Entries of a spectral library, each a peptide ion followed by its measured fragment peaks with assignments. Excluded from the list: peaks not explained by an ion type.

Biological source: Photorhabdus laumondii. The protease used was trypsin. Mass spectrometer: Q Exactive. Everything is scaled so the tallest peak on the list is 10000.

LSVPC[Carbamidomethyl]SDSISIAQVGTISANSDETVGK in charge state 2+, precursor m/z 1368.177
204.134 -> 1757 "y2" | 258.091 -> 1799 "PC[Carbamidomethyl] internal" | 282.181 -> 652 "b3-H2O" | 303.203 -> 1006 "y3" | 345.122 -> 884 "PC[Carbamidomethyl]S internal" | 404.250 -> 1332 "y4" |
460.149 -> 5728 "PC[Carbamidomethyl]SD internal" | 533.295 -> 1199 "y5" | 547.182 -> 1621 "PC[Carbamidomethyl]SDS internal" | 648.319 -> 809 "y6" | 660.265 -> 2418 "PC[Carbamidomethyl]SDSI internal" | 735.351 -> 1559 "y7" |
759.332 -> 640 "b7" | 828.355 -> 1052 "b8-H2O" | 846.365 -> 674 "b8" | 849.395 -> 2074 "y8" | 920.431 -> 1866 "y9" | 941.439 -> 1654 "b9-H2O" |
959.447 -> 859 "b9" | 1007.464 -> 7964 "y10" | 1028.472 -> 922 "b10-H2O" | 1120.549 -> 1716 "y11" | 1141.549 -> 1426 "b11-H2O" | 1209.583 -> 853 "y24-H2O^2+" |
1210.078 -> 1633 "y24-NH3^2+" | 1212.592 -> 599 "b12-H2O" | 1218.589 -> 4617 "y24^2+" | 1221.595 -> 1392 "y12" | 1260.605 -> 717 "y13-H2O" | 1278.618 -> 10000 "y13" |
1358.663 -> 545 "b13" | 1359.670 -> 847 "precursor-NH3^2+" | 1377.687 -> 4316 "y14" | 1439.721 -> 648 "b14-H2O" | 1457.733 -> 658 "b14" | 1488.722 -> 1680 "y15-NH3" |
1505.744 -> 2803 "y15" | 1559.767 -> 706 "y16-NH3" | 1576.783 -> 7192 "y16" | 1689.868 -> 1586 "y17" | 1759.885 -> 646 "y18-NH3" | 1776.898 -> 5503 "y18" |
1889.985 -> 738 "y19" | 1977.025 -> 1027 "y20" | 2436.156 -> 646 "y24"
P(correct): 0.99

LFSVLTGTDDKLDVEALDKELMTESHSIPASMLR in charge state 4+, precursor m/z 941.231
261.160 -> 3481 "b2" | 300.192 -> 765 "SVL internal" | 330.181 -> 3494 "b3-H2O" | 348.192 -> 3252 "b3" | 419.266 -> 1106 "a4" | 429.250 -> 3081 "b4-H2O" |
447.260 -> 1458 "b4" | 506.275 -> 959 "y4" | 532.352 -> 701 "a5" | 542.336 -> 729 "b5-H2O" | 549.790 -> 645 "y10^2+" | 560.346 -> 561 "b5" |
674.366 -> 10000 "y6" | 787.451 -> 1857 "y7" | 851.424 -> 804 "y15^2+" | 874.482 -> 3679 "y8" | 876.203 -> 798 "y32^4+" | 876.450 -> 1925 "y32^4+ isotope" |
876.695 -> 1904 "y32^4+ 2nd isotope" | 915.466 -> 1060 "y16^2+" | 936.980 -> 1318 "precursor-NH3^4+" | 937.230 -> 1556 "precursor-NH3^4+ isotope" | 937.479 -> 1835 "precursor-NH3^4+ 2nd isotope" | 972.979 -> 1196 "y17^2+" |
981.821 -> 619 "y26^3+" | 1011.542 -> 1256 "y9" | 1015.508 -> 687 "y27^3+" | 1034.508 -> 3264 "y28^3+" | 1065.045 -> 1057 "y19^2+" | 1068.192 -> 5083 "y29^3+" |
1098.571 -> 1242 "y10" | 1105.889 -> 3857 "y30^3+" | 1129.559 -> 990 "y20^2+" | 1138.900 -> 655 "y31^3+" | 1167.922 -> 2615 "y32^3+" | 1227.618 -> 810 "y11" |
1236.621 -> 1160 "y22^2+" | 1293.157 -> 875 "y23^2+" | 1328.661 -> 1139 "y12" | 1459.707 -> 723 "y13"
P(correct): 0.99

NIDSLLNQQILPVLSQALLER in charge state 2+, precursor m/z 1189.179
175.119 -> 723 "y1" | 200.140 -> 758 "a2" | 228.135 -> 1085 "b2" | 298.140 -> 351 "IDS-H2O internal" | 304.162 -> 618 "y2" | 316.151 -> 380 "IDS internal" |
343.161 -> 538 "b3" | 371.167 -> 406 "NQQ internal" | 412.182 -> 892 "b4-H2O" | 417.246 -> 607 "y3" | 429.234 -> 294 "IDSL internal" | 430.193 -> 1199 "b4" |
452.290 -> 260 "QILP internal" | 484.252 -> 563 "LNQQ internal" | 515.283 -> 394 "a5" | 525.267 -> 1365 "b5-H2O" | 530.331 -> 450 "y4" | 543.278 -> 1139 "b5" |
601.368 -> 525 "y5" | 639.336 -> 392 "b6-NH3" | 656.362 -> 1016 "b6" | 729.429 -> 373 "y6" | 753.378 -> 363 "b7-NH3" | 770.403 -> 459 "b7" |
816.459 -> 1394 "y7" | 881.440 -> 589 "b8-NH3" | 898.463 -> 854 "b8" | 929.543 -> 1161 "y8" | 1009.499 -> 860 "b9-NH3" | 1026.524 -> 832 "b9" |
1122.582 -> 703 "b10-NH3" | 1125.664 -> 10000 "y10" | 1139.609 -> 763 "b10" | 1235.674 -> 356 "b11-NH3" | 1238.749 -> 5112 "y11" | 1252.690 -> 304 "b11" |
1351.834 -> 2820 "y12" | 1462.870 -> 326 "y13-NH3" | 1479.892 -> 2280 "y13" | 1590.935 -> 449 "y14-NH3" | 1591.913 -> 280 "y14-NH3 isotope" | 1607.950 -> 1411 "y14" |
1704.956 -> 410 "y15-NH3" | 1721.995 -> 2593 "y15" | 1835.079 -> 1182 "y16"
P(correct): 0.99

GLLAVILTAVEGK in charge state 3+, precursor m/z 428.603
129.102 -> 1113 "y1-H2O" | 143.118 -> 10000 "a2" | 145.098 -> 352 "TA-CO internal" | 147.113 -> 663 "y1" | 157.133 -> 1391 "LA-CO internal" | 171.113 -> 3895 "b2" |
173.093 -> 747 "TA internal" | 185.129 -> 2699 "LA internal" | 185.165 -> 1570 "VI-CO internal" | 204.134 -> 2981 "y2" | 213.162 -> 600 "VI internal" | 229.119 -> 298 "VE internal" |
272.162 -> 662 "TAV internal" | 284.197 -> 3035 "b3" | 315.166 -> 2103 "y3-H2O" | 327.237 -> 320 "a4" | 333.177 -> 2203 "y3" | 355.233 -> 1892 "b4" |
385.247 -> 340 "LTAV internal" | 397.284 -> 848 "LLAV internal" | 426.310 -> 939 "a5" | 432.246 -> 2250 "y4" | 454.303 -> 2250 "b5" | 503.282 -> 2865 "y5" |
567.390 -> 606 "b6" | 604.332 -> 4292 "y6" | 699.406 -> 1100 "y7-H2O" | 717.414 -> 2118 "y7" | 812.492 -> 963 "y8-H2O" | 830.496 -> 1079 "y8" |
929.574 -> 302 "y9"
P(correct): 0.99

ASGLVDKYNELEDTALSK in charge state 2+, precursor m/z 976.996
147.113 -> 2738 "y1" | 171.113 -> 678 "GL internal" | 198.087 -> 3087 "b3-H2O" | 216.099 -> 2283 "b3" | 216.134 -> 1583 "y2-H2O" | 234.145 -> 10000 "y2" |
244.129 -> 1279 "DK internal" | 258.145 -> 928 "SGL internal" | 301.187 -> 6607 "a4" | 329.182 -> 8004 "b4" | 343.199 -> 671 "VDK internal" | 347.229 -> 5039 "y3" |
357.214 -> 1034 "SGLV internal" | 400.256 -> 2727 "y4-H2O" | 410.240 -> 856 "b5-H2O" | 418.266 -> 2763 "y4" | 428.251 -> 3711 "b5" | 519.314 -> 5175 "y5" |
543.278 -> 1939 "b6" | 634.342 -> 3023 "y6" | 660.329 -> 797 "b12^2+" | 671.375 -> 1686 "b7" | 705.860 -> 1967 "y12^2+" | 717.841 -> 930 "b13^2+" |
718.341 -> 1102 "b13^2+ isotope" | 759.360 -> 2375 "b14-H2O^2+" | 763.378 -> 5255 "y7" | 768.366 -> 2074 "b14^2+" | 794.879 -> 1273 "b15-H2O^2+" | 803.889 -> 775 "b15^2+" |
804.390 -> 863 "y14-NH3^2+" | 812.907 -> 2099 "y14^2+" | 816.426 -> 1154 "b8-H2O" | 834.436 -> 3280 "b8" | 876.469 -> 2386 "y8" | 897.960 -> 1572 "y16^2+" |
941.475 -> 1040 "y17^2+" | 941.976 -> 1348 "y17^2+ isotope" | 948.479 -> 1367 "b9" | 967.991 -> 3405 "precursor-H2O^2+" | 968.488 -> 5336 "precursor-NH3^2+" | 1005.509 -> 1689 "y9" |
1077.525 -> 2274 "b10" | 1119.555 -> 5080 "y10" | 1190.605 -> 1882 "b11" | 1282.617 -> 6982 "y11" | 1319.647 -> 1209 "b12" | 1410.712 -> 2704 "y12" |
1434.680 -> 1952 "b13" | 1525.740 -> 6096 "y13" | 1606.769 -> 1860 "b15" | 1624.814 -> 1995 "y14" | 1719.854 -> 1121 "b16" | 1720.844 -> 1348 "b16 isotope"
P(correct): 0.99

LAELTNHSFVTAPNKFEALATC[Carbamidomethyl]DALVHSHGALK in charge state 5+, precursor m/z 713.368
260.197 -> 2528 "y2" | 314.171 -> 5512 "b3" | 340.198 -> 3927 "PNK internal" | 375.206 -> 2448 "y7^2+" | 388.255 -> 2320 "y4" | 516.801 -> 3677 "y10^2+" |
525.315 -> 2168 "y5" | 612.347 -> 5515 "y6" | 654.330 -> 4232 "y12^2+" | 687.345 -> 4473 "PNKFEA internal" | 704.855 -> 7372 "y13^2+" | 740.372 -> 7785 "y14^2+" |
749.405 -> 10000 "y7" | 760.392 -> 7964 "y21^3+" | 796.915 -> 3384 "y15^2+" | 817.753 -> 2919 "y23^3+" | 832.433 -> 4186 "y16^2+" | 848.474 -> 6712 "y8" |
896.956 -> 4019 "y17^2+" | 897.469 -> 3680 "y17^2+ isotope" | 950.487 -> 1983 "b17^2+" | 961.564 -> 2926 "y9" | 970.488 -> 6092 "y18^2+" | 986.003 -> 4004 "b18^2+" |
1013.506 -> 4500 "b9" | 1032.603 -> 1952 "y10" | 1112.576 -> 2643 "b10" | 1140.087 -> 2437 "y21^2+" | 1147.622 -> 2022 "y11" | 1284.660 -> 2802 "b12"
P(correct): 0.99